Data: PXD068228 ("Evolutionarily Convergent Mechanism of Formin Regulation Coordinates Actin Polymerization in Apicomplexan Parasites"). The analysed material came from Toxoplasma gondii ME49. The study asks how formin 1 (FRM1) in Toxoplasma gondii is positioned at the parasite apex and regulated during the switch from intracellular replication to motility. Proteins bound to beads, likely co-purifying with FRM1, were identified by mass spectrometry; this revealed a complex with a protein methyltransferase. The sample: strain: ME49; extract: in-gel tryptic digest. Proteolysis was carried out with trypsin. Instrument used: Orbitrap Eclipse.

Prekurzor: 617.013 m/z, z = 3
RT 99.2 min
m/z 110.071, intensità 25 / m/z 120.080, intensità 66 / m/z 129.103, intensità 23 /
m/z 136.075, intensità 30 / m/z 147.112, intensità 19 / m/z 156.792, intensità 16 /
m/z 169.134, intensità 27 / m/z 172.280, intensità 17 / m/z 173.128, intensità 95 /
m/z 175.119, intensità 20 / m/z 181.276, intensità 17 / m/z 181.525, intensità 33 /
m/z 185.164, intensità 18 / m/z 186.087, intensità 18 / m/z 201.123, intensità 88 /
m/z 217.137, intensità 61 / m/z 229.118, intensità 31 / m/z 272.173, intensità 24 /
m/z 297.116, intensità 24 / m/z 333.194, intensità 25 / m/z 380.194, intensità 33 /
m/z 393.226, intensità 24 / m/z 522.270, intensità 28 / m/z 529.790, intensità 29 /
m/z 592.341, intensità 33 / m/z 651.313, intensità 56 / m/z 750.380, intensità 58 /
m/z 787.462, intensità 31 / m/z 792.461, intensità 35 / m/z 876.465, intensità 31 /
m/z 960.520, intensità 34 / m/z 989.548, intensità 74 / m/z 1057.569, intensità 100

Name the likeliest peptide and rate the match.
1. SIVLEHLPPLVEEAFR (prob. 0.99)

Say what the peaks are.
110.071 = imm(H); 120.080 = imm(F); 173.128 = a2; 175.119 = y1; 201.123 = b2; 229.118 = int(VE); 380.194 = int(LEH); 393.226 = y3; 522.270 = y4; 651.313 = y5; 750.380 = y6; 792.461 = b7; 960.520 = y8; 1057.569 = y9

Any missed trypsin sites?
No.

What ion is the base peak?
The ion y9 accounts for m/z 1057.569: the last 9 residues (PPLVEEAFR), charge 1+.

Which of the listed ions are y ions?
y1, y3, y4, y5, y6, y8 and y9.